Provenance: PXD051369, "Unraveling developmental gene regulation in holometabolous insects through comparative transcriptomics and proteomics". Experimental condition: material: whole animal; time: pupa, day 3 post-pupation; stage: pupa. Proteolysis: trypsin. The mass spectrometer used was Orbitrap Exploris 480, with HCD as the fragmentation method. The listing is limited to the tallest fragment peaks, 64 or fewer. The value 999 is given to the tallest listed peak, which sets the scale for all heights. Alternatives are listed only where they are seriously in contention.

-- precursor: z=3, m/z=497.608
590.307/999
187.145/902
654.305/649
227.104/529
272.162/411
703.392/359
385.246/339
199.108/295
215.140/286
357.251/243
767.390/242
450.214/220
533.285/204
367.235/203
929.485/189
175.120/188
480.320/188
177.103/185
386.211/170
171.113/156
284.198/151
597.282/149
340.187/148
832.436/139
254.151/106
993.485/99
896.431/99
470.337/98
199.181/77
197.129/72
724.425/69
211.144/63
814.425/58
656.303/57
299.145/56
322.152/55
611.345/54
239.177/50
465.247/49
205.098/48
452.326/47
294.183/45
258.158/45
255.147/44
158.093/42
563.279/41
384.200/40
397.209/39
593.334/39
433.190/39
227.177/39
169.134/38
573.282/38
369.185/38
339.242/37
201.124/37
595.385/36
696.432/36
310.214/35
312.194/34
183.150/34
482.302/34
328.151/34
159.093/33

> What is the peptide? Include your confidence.
TLGILPEIGFQM[Oxidation]R
Chance of being right: 0.99

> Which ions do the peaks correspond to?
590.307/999 y5-CH4SO+
187.145/902 a2+
654.305/649 y5+
227.104/529 internal PE
272.162/411 b3+
703.392/359 y6-CH4SO+
385.246/339 b4+
199.108/295 internal PE-CO
215.140/286 b2+
357.251/243 a4+
767.390/242 y6+
450.214/220 y3+
533.285/204 y4-CH4SO+
367.235/203 b4-H2O+
929.485/189 y8-CH4SO+
175.120/188 y1+
480.320/188 b5-H2O+
177.103/185 internal GF-CO
386.211/170 ?
171.113/156 internal LG
284.198/151 internal LGI
597.282/149 y4+
340.187/148 internal LPE
832.436/139 y7-CH4SO+
254.151/106 b3-H2O+
993.485/99 y8+
896.431/99 y7+
470.337/98 ?
199.181/77 internal IL-CO
197.129/72 b2-H2O+
724.425/69 b7+
211.144/63 internal LP
814.425/58 ?
656.303/57 ?
299.145/56 y4++
322.152/55 y2+
611.345/54 ?
239.177/50 ?
465.247/49 ?
205.098/48 internal GF
452.326/47 ?
294.183/45 ?
258.158/45 y2-CH4SO+
255.147/44 ?
158.093/42 y1-NH3+
563.279/41 ?
384.200/40 y6++
397.209/39 internal PEIG
593.334/39 ?
433.190/39 y3-NH3+
227.177/39 internal IL
169.134/38 ?
573.282/38 ?
369.185/38 ?
339.242/37 ?
201.124/37 ?
595.385/36 b6+
696.432/36 a7+
310.214/35 ?
312.194/34 ?
183.150/34 internal LP-CO
482.302/34 ?
328.151/34 ?
159.093/33 ?

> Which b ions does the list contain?
b2, b3, b4, b6 and b7.

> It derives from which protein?
Apolipophorins (A0A8R2AHC4), residues 2093 to 2105 (other genes whose proteins hold it: 2).

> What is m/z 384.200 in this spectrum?
The m/z 384.200 peak is y6++, meaning the last 6 residues (IGFQMR), charge 2+.